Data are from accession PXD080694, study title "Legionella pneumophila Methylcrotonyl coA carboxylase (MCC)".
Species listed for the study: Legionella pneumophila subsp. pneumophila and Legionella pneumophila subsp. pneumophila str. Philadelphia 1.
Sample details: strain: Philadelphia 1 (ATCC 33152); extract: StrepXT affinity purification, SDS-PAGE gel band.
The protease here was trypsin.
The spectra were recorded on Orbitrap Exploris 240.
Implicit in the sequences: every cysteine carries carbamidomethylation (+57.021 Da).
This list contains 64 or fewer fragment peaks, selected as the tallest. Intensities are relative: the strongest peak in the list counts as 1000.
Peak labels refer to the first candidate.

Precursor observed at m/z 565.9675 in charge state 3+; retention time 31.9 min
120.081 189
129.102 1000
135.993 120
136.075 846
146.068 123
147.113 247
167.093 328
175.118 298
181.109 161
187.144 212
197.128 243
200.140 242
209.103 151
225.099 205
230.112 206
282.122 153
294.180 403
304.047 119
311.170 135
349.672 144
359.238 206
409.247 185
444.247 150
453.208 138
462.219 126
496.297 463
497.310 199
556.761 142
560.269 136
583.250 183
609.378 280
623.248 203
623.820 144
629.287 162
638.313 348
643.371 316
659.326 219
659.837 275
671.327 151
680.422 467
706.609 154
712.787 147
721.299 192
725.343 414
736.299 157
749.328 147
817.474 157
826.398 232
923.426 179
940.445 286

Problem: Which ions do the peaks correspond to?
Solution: y1-H2O 129.102 | y6 725.343 | y2 294.180 | y5 638.313 | b6 643.371 | y8 940.445 | y1 147.113 | b2 200.140 | y7 826.398 | b5-H2O 497.310 | imm. F 120.081 | y8-NH3 923.426 | int LTTQ 444.247

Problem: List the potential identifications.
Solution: AKLTTQINTSSQEFK, very high

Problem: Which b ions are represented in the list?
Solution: b2 and b6.

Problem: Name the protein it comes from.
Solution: Propionyl CoA carboxylase beta subunit (lpg1827, Q5ZUH1, Legionella pneumophila), residues 2 to 16.

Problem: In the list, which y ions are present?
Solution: y1, y2, y5, y6, y7 and y8.

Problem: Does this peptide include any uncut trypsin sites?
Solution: The enzyme failed to cut after K2, giving a count of 1.